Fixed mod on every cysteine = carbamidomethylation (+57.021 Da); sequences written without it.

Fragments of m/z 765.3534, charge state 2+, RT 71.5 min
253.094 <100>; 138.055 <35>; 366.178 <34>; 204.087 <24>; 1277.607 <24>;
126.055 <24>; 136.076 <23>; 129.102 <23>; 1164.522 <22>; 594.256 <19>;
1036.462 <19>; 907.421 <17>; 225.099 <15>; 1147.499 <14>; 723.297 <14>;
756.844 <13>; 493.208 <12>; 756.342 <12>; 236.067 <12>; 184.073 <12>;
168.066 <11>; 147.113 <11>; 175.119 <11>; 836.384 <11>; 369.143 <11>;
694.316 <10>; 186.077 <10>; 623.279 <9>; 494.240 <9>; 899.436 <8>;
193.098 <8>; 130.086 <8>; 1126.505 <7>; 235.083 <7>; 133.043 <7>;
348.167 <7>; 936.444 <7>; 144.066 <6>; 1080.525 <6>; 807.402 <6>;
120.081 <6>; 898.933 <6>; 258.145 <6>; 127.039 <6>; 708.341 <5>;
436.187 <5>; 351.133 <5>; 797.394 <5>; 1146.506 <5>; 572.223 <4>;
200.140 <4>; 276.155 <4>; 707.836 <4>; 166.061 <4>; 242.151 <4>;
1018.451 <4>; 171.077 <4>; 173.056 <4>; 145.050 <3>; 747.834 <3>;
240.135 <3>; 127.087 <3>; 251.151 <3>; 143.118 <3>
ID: DHLQEALETGCEK
Probability correct: 99%
Mods: only the fixed ones
Formula: C62H100N18O25S
Calculated monoisotopic mass: 1528.6828 Da
Error: +6.2 ppm
Matched intensity: 63%
Backbone bonds with an ion: 12 of 12
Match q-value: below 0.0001
Precursor neutral mass: 1528.692 Da
Fragment assignments: b2 at 253.094 | b3 at 366.178 | y11 at 1277.607 | y1-18 at 129.102 | y10 at 1164.522 | y5 at 594.256 | y9 at 1036.462 | y8 at 907.421 | a2 at 225.099 | y10-17 at 1147.499 | y6 at 723.297 | prec-17^2 at 756.844 | y4 at 493.208 | prec-18^2 at 756.342 | y1 at 147.113 | y7 at 836.384 | b6 at 694.316 | b5 at 623.279 | b4 at 494.240 | y1-17 at 130.086 | b2-18 at 235.083 | imm. C(cam) at 133.043 | b3-18 at 348.167 | b8 at 936.444 | b7 at 807.402 | y2-18 at 258.145 | y12^2 isotope at 708.341 | y3 at 436.187 | y10-18 at 1146.506 | y2 at 276.155 | y12^2 at 707.836 | internal LQ at 242.151 | y9-18 at 1018.451 | internal HL at 251.151

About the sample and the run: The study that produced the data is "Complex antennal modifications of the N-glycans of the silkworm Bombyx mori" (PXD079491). The sample was obtained from Bombyx mori. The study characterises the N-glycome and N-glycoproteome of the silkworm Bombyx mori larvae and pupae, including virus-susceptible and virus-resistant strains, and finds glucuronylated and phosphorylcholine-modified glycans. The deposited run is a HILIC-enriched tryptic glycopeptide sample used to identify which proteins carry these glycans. The sample: extract: HILIC glycopeptide enrichment, trypsin in-solution digest. Digestion: trypsin. These are HCD spectra acquired on Q Exactive HF.